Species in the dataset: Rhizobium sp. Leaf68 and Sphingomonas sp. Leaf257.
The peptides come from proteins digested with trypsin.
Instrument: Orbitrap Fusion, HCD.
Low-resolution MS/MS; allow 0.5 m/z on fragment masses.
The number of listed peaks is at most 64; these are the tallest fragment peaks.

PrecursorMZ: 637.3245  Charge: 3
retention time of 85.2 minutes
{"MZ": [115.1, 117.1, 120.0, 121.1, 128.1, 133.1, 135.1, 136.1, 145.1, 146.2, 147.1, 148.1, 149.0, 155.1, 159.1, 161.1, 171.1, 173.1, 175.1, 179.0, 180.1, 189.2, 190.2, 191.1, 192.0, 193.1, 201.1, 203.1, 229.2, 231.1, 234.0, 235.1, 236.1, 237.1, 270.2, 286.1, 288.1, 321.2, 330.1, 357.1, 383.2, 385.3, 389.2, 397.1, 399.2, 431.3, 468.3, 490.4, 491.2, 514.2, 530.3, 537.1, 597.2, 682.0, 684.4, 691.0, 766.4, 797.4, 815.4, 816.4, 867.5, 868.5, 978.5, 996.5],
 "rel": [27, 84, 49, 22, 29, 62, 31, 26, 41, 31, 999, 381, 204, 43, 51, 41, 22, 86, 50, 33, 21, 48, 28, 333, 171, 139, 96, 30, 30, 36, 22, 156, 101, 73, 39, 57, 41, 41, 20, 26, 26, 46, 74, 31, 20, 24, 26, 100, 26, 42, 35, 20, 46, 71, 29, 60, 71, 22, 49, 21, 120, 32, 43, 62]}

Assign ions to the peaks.
120.0 F immonium, 173.1 a2, 175.1 y1, 201.1 b2, 389.2 y3, 490.4 y4, 491.2 y4 isotope, 530.3 b5, 684.4 b7, 691.0 y12^2+, 766.4 y6, 797.4 b8-18, 815.4 b8, 816.4 b8 isotope, 867.5 y7, 978.5 y8-18, 996.5 y8

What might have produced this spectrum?
VTSIEPGMVETEFTTIR, 99%

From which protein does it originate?
SDR family NAD(P)-dependent oxidoreductase (N4G62_10425, A0ABU5LRS7, Sphingomonas sanguinis), residues 173 to 189; it is shared, with other genes numbering 3.